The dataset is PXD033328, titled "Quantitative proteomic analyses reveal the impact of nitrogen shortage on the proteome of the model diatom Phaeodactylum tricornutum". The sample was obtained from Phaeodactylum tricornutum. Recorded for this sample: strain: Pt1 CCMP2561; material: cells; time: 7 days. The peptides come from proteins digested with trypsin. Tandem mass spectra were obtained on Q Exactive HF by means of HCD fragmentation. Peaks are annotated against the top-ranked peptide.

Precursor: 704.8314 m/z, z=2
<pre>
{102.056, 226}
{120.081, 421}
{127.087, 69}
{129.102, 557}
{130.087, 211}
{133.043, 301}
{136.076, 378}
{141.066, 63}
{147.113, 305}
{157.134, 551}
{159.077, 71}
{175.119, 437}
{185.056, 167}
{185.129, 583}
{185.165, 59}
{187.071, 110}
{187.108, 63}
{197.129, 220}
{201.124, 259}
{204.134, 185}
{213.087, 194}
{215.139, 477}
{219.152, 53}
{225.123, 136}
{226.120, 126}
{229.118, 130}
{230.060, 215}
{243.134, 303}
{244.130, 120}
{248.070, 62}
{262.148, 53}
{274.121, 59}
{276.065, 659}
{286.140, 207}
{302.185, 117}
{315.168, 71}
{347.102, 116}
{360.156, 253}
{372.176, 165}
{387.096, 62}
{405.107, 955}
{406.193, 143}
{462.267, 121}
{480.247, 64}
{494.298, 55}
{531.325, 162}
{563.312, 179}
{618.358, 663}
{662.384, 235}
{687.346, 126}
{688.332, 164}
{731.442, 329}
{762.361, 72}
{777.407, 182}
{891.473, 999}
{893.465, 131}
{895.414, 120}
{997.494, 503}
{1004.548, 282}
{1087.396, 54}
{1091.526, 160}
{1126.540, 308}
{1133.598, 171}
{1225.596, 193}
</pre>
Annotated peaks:
102.056 imm E
133.043 a1
175.119 y1
248.070 a2
276.065 b2
387.096 b3-H2O
405.107 b3
531.325 y5
618.358 y6
731.442 y7
891.473 y8
1004.548 y9
1133.598 y10
Rank 1: C[+57.0215]DEIC[+57.0215]ISGSLVR (99%)
PTMs: carbamidomethylation on C1 and carbamidomethylation on C5; Theoretical neutral mass: 1407.6486 Da; Matched intensity: 35%; Backbone bonds with an ion: 7 of 11; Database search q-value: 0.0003; Protein: Uncharacterized protein (PHATRDRAFT_25375, B7FSS8); Residues: 38-49; Taxon: Phaeodactylum tricornutum; Order not shown by the fragments: C1-D2, G8-V11
Probably co-isolated: AIVEGYDVTSLSR, 2+, precursor 705.37. Ions: b2 185.129, y4 462.267, y5 563.312, y6 662.384, y7 777.407, y9 997.494, y10 1126.540